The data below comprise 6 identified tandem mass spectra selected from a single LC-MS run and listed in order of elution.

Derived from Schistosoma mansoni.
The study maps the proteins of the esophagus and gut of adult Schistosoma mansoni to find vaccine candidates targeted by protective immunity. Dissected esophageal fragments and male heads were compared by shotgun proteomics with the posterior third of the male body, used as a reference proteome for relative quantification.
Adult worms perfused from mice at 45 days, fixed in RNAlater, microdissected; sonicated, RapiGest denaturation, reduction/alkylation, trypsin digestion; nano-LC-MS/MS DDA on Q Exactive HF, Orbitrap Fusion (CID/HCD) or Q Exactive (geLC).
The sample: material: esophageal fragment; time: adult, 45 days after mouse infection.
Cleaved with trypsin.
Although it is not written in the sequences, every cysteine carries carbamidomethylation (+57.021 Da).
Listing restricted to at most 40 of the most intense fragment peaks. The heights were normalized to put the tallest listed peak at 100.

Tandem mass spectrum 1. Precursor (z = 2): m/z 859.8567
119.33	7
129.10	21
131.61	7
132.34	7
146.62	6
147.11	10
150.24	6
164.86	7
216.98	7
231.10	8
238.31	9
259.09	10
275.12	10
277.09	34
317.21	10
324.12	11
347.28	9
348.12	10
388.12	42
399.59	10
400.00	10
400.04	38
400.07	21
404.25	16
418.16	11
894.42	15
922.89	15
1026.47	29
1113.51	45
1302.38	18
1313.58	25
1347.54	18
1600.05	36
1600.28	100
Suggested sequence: EEM[+15.9949]EASNSEYEKEK
Conf.: 90%
Identified fragments: {"129.10": "y(1)-H2O", "147.11": "y(1)", "231.10": "a(2)", "259.09": "b(2)", "348.12": "M[+15.9949]EA internal", "388.12": "b(3)-H2O", "404.25": "y(3)", "894.42": "y(7)-H2O", "1026.47": "y(8)", "1113.51": "y(9)", "1313.58": "y(11)"}

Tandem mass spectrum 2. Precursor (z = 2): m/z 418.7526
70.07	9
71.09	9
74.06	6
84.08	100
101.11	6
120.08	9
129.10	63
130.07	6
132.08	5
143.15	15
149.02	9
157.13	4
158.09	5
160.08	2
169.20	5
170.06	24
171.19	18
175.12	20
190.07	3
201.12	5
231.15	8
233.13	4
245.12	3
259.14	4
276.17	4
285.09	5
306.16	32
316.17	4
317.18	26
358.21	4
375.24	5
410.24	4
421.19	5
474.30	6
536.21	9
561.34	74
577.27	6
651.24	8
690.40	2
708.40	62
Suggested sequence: KFSVLSR
Conf.: 99%
Identified fragments: {"84.08": "immonium K-NH3", "101.11": "a(1)", "120.08": "immonium F", "158.09": "y(1)-NH3", "175.12": "y(1)", "245.12": "y(2)-NH3", "259.14": "b(2)-NH3", "276.17": "b(2)", "358.21": "y(3)-NH3", "375.24": "y(3)", "410.24": "p-NH3++", "474.30": "y(4)", "561.34": "y(5)", "690.40": "y(6)-H2O", "708.40": "y(6)"}

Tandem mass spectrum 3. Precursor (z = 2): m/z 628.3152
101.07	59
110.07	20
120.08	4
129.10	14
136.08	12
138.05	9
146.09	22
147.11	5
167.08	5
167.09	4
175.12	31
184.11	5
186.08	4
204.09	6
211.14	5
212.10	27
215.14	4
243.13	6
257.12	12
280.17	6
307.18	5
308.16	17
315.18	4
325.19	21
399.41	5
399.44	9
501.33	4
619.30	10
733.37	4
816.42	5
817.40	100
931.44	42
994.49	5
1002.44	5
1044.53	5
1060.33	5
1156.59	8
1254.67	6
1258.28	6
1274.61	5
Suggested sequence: NPLNPTNMAAGR
Conf.: 90%
Identified fragments: {"175.12": "y(1)", "184.11": "a(2)", "211.14": "PL internal", "212.10": "b(2)", "307.18": "b(3)-H2O", "308.16": "b(3)-NH3", "325.19": "b(3)", "619.30": "y(6)", "817.40": "y(8)", "931.44": "y(9)", "1044.53": "y(10)"}

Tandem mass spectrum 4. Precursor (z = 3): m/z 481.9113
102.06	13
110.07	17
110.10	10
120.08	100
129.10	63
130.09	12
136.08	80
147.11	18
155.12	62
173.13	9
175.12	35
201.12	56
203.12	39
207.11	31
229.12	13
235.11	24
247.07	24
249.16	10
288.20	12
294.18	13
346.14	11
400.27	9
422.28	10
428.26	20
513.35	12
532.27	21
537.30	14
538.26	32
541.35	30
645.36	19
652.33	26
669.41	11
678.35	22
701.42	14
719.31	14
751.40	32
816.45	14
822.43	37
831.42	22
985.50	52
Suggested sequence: VMDIYAVDDKFK
Conf.: 99%
Identified fragments: {"120.08": "immonium F", "129.10": "y(1)-H2O", "130.09": "y(1)-NH3", "136.08": "immonium Y", "147.11": "y(1)", "201.12": "DI-CO internal", "203.12": "a(2)", "207.11": "YA-CO internal", "229.12": "DI internal", "235.11": "YA internal", "247.07": "MD internal", "294.18": "y(2)", "346.14": "b(3)", "422.28": "y(3)", "537.30": "y(4)", "652.33": "y(5)", "751.40": "y(6)", "822.43": "y(7)", "985.50": "y(8)"}
Likely also present: RATVLAGELDELR (3+, m/z 481.60): y(1) 175.12, y(2) 288.20, b(4) 428.26, y(4) 532.27, b(5) 541.35, y(5) 645.36, b(7) 669.41, y(7) 831.42

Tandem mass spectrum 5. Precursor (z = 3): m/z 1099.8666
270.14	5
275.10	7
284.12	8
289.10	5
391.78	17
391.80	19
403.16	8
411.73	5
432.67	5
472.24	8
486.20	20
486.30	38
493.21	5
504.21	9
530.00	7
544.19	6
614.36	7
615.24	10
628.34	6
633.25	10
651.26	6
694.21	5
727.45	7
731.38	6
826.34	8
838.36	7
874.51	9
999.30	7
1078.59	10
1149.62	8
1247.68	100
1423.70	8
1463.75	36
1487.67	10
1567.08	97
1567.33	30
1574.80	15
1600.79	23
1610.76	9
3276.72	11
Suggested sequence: EYQTEIQIICQQYHSEPFEFLQPTLR
Conf.: 90%
Identified fragments: {"275.10": "b(2)-H2O", "289.10": "CQ internal", "403.16": "b(3)-H2O", "472.24": "QTEI internal", "486.30": "y(4)", "504.21": "b(4)-H2O", "614.36": "y(5)", "633.25": "b(5)-H2O", "651.26": "b(5)", "727.45": "y(6)", "874.51": "y(7)", "1247.68": "y(10)", "1463.75": "y(12)", "1600.79": "y(13)"}

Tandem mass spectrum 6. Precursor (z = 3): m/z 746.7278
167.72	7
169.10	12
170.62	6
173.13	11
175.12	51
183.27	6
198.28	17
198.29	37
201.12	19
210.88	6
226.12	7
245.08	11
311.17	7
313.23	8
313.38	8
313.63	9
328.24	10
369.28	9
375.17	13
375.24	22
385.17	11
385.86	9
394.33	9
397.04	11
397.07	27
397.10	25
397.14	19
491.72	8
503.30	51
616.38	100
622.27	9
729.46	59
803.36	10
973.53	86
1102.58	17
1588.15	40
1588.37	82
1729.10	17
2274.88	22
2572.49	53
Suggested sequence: KLPADTFSLYEDEILQSLR
Conf.: 90%
Identified fragments: {"169.10": "PA internal", "173.13": "SL-CO internal", "175.12": "y(1)", "201.12": "SL internal", "245.08": "ED internal", "375.24": "y(3)", "385.17": "PADT internal", "503.30": "y(4)", "616.38": "y(5)", "729.46": "y(6)", "973.53": "b(9)", "1102.58": "y(9)"}